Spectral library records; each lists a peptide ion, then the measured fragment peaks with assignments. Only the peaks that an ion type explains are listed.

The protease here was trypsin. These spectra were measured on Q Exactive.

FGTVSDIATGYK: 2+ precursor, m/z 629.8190
120.081 100 <F immonium>
129.102 20 <y1-H2O>
130.086 9 <y1-NH3>
136.075 24 <Y immonium>
147.112 21 <y1>
159.076 5 <internal-GT>
159.112 5 <internal-VS-CO>
173.128 26 <internal-TV-CO>
177.101 11 <a2>
187.107 5 <internal-VS>
201.123 8 <internal-TV>
205.097 32 <b2>
288.133 20 <b3-H2O>
306.144 11 <b3>
310.174 9 <y2>
316.149 5 <internal-SDI>
367.196 21 <y3>
468.244 27 <y4>
539.282 25 <y5>
652.367 16 <y6>
767.388 12 <y7>
836.417 3 <y8-H2O>
854.421 49 <y8>
953.487 9 <y9>
Match confidence: almost certain

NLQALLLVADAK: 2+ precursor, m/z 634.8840
101.070 35 <Q immonium>
129.103 30 <y1-H2O>
130.086 11 <y1-NH3>
147.113 21 <y1>
185.128 9 <internal-AL>
199.180 8 <internal-LL-CO>
200.103 12 <internal-QA>
200.140 100 <a2>
218.150 36 <y2>
227.176 17 <internal-LL>
228.134 22 <b2>
242.150 5 <internal-LQ>
286.140 5 <internal-VAD>
298.213 19 <internal-ALL>
313.187 15 <internal-LQA>
333.176 11 <y3>
339.165 6 <b3-NH3>
356.193 22 <b3>
404.214 23 <y4>
411.296 8 <internal-ALLL>
427.228 6 <b4>
503.284 29 <y5>
616.372 22 <y6>
729.446 19 <y7>
842.528 12 <y8>
913.565 13 <y9>
1024.605 4 <y10-NH3>
1041.623 6 <y10>
Match confidence: almost certain